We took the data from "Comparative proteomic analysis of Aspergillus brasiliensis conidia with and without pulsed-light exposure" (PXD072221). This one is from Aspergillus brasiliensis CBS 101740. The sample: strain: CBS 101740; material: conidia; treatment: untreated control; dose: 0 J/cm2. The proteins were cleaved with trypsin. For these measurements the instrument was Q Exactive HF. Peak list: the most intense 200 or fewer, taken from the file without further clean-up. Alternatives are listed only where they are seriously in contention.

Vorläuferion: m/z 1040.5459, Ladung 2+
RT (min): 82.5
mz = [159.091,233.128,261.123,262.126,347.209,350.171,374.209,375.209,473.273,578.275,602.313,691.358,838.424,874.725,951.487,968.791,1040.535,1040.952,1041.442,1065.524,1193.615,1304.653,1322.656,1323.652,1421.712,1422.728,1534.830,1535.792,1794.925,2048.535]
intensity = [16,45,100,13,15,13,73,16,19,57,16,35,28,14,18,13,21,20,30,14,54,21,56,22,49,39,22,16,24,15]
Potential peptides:
1) ATIPYIVEGANLFITQDSK - 0.90
Calculated monoisotopic mass: 2079.0888 Da | Mass error: -5.6 ppm | Explained intensity: 73% | Cleavages seen: 8 of 18 | Precursor neutral mass: 2079.077 Da | Residues the ladder does not order: A1-I3, P4-Y5, G9-L12, T15-K19
Fragment matches:
- 261.123: int. PY
- 374.209: int. IPY
- 578.275: y(5)
- 1322.656: y(12)
- 1193.615: y(11)
- 1421.712: y(13)
- 233.128: int. PY-CO
- 691.358: y(6)
- 838.424: y(7)
- 1794.925: y(16)
- 1534.830: y(14)
- 1323.652: y(12) M+1
- 1304.653: y(12)-H2O
- 473.273: int. PYIV
- 375.209: int. IPY M+1
- 602.313: int. PYIVE
- 262.126: int. PY M+1